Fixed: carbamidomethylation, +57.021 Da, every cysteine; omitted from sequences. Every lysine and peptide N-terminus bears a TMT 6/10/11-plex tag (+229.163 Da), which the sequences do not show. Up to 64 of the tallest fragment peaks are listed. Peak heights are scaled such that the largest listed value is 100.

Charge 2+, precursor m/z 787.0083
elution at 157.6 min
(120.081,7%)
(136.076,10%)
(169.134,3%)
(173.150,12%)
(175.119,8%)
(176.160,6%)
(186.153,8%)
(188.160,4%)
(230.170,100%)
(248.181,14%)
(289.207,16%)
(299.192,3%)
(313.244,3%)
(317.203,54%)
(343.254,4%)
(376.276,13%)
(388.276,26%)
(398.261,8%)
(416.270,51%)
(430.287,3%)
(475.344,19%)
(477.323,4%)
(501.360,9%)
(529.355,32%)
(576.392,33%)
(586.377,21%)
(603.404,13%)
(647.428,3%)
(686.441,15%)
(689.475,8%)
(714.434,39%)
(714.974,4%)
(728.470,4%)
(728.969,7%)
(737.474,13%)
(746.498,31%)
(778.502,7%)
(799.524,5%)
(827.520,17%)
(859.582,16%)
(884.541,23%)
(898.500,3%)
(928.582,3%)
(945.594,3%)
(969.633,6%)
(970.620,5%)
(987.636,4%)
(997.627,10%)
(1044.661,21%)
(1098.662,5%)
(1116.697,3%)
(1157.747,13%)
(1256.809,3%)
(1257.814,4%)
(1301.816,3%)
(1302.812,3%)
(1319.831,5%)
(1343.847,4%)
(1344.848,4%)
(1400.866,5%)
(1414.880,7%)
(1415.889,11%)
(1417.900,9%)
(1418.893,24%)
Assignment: SVLGQLGITKV (confidence 99%)
PTMs: only the fixed ones; Precursor error: +0.3 ppm; Observed mass: 1572.002 Da; Peptide ends: one end was not made by the enzyme; Order not fixed by the main ion series: none
Marked peaks:
(120.081,7%) ?
(136.076,10%) ?
(169.134,3%) ?
(173.150,12%) ?
(175.119,8%) ?
(176.160,6%) ?
(186.153,8%) ?
(188.160,4%) ?
(230.170,100%) tag ion
(248.181,14%) ?
(289.207,16%) a1
(299.192,3%) ?
(313.244,3%) ?
(317.203,54%) b1
(343.254,4%) ?
(376.276,13%) ?
(388.276,26%) a2
(398.261,8%) b2-18
(416.270,51%) b2
(430.287,3%) ?
(475.344,19%) y2
(477.323,4%) ?
(501.360,9%) a3
(529.355,32%) b3
(576.392,33%) y3
(586.377,21%) b4
(603.404,13%) ?
(647.428,3%) ?
(686.441,15%) a5
(689.475,8%) y4
(714.434,39%) b5
(714.974,4%) ?
(728.470,4%) b10(2+)
(728.969,7%) b10(2+) isotope
(737.474,13%) ?
(746.498,31%) y5
(778.502,7%) parent-17(2+)
(799.524,5%) a6
(827.520,17%) b6
(859.582,16%) y6
(884.541,23%) b7
(898.500,3%) ?
(928.582,3%) ?
(945.594,3%) ?
(969.633,6%) y7-18
(970.620,5%) y7-17
(987.636,4%) y7
(997.627,10%) b8
(1044.661,21%) y8
(1098.662,5%) ?
(1116.697,3%) ?
(1157.747,13%) y9
(1256.809,3%) y10
(1257.814,4%) y10 isotope
(1301.816,3%) ?
(1302.812,3%) ?
(1319.831,5%) ?
(1343.847,4%) ?
(1344.848,4%) ?
(1400.866,5%) ?
(1414.880,7%) ?
(1415.889,11%) ?
(1417.900,9%) ?
(1418.893,24%) ?

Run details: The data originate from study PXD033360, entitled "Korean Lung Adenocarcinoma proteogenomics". The material is from Homo sapiens. Digestion protease: trypsin. Spectra were recorded on Q Exactive using HCD fragmentation.